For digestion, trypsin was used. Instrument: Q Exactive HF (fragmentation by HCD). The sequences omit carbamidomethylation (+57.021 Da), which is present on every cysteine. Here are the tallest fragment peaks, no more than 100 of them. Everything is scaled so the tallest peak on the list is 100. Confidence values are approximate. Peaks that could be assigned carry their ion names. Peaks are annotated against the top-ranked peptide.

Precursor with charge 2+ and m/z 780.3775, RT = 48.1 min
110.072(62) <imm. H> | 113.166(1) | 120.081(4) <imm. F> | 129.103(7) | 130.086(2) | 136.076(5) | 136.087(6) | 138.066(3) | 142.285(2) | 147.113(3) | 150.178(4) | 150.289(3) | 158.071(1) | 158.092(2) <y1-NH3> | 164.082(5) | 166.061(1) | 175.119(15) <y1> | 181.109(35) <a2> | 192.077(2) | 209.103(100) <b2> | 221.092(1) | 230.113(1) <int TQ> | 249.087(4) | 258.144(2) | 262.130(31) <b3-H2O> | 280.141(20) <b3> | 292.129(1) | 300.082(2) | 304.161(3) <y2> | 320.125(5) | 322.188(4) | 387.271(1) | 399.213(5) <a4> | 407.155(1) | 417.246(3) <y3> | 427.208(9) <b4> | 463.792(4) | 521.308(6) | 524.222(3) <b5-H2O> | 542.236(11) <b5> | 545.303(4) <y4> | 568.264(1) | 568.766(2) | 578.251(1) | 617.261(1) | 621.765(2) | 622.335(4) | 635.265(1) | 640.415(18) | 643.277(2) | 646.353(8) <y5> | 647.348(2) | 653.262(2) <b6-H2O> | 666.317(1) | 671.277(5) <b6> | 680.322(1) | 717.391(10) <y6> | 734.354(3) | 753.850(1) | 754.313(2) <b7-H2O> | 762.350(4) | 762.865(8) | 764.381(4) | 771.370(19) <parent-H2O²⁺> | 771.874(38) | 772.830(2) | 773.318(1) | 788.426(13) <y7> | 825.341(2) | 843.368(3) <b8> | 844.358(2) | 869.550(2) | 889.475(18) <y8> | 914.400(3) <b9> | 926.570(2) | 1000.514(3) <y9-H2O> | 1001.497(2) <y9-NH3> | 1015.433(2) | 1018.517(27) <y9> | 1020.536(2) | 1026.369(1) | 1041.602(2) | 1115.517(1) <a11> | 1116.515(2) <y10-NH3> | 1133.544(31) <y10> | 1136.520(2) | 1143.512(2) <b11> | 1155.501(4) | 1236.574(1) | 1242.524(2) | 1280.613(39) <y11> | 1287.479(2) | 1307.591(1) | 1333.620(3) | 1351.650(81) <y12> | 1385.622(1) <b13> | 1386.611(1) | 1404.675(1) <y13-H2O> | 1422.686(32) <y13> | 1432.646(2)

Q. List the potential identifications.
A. {"HAAFDETAATQLER": "almost certain"}

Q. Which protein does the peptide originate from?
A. Outer membrane protein (PBR_0606, D8DZK0), residues 644 to 657.

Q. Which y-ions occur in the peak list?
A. y1, y2, y3, y4, y5, y6, y7, y8, y9, y10, y11, y12 and y13.

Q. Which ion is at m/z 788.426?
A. It is y7 at m/z 788.426: the last 7 residues (AATQLER), charge 1+.

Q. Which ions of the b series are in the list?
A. b2, b3, b4, b5, b6, b8, b9, b11 and b13.